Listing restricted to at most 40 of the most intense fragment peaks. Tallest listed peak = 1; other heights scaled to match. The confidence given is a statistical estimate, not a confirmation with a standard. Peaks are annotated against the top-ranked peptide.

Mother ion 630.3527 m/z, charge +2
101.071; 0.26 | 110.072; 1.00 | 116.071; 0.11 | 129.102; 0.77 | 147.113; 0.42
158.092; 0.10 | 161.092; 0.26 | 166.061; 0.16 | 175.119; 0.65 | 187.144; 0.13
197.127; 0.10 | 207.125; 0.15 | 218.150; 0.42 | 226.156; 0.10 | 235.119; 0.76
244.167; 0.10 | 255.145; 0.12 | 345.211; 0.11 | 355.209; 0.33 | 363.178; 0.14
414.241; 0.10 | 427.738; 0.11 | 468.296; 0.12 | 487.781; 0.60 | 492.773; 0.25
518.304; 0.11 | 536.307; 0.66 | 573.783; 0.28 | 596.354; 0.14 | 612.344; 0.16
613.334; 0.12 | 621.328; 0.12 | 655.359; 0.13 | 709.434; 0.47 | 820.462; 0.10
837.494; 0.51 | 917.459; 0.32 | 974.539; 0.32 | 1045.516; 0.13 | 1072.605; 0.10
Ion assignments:
147.11,y(1) +K
218.15,y(2) +A
355.21,y(3) +H
468.30,y(4) +L
596.35,y(5) +Q
709.43,y(6) +I
837.49,y(7) +Q
487.78,y(8)^2 +H
536.31,y(9)^2 +P
129.10,y(1)-H2O
820.46,y(7)-NH3
161.09,a(2)
207.13,int. PH-CO
235.12,int. PH
363.18,int. PHQ
101.07,immonium Q
110.07,immonium H
Call: TSPHQIQLHAK
Certainty: fairly high, 90%
Not ruled out: none close
Modifications: none
Formula: C55H90N18O16
Monoisotopic mass: 1258.6782 Da
Error: +10.0 ppm
Cleavages seen: 9 of 10
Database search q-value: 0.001
Organism: Mytilus edulis
Measured neutral mass: 1258.691 Da
Residues the ladder does not order: T1-S2

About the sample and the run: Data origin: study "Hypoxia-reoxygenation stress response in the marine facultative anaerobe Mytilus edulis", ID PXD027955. Species sampled: Mytilus edulis. Sample details: material: digestive gland mitochondria; extract: phosphoprotein enrichment; treatment: hypoxia-reoxygenation (10 min anoxia, 15 min reoxygenation). The digestion used trypsin. Data acquired on Q Exactive.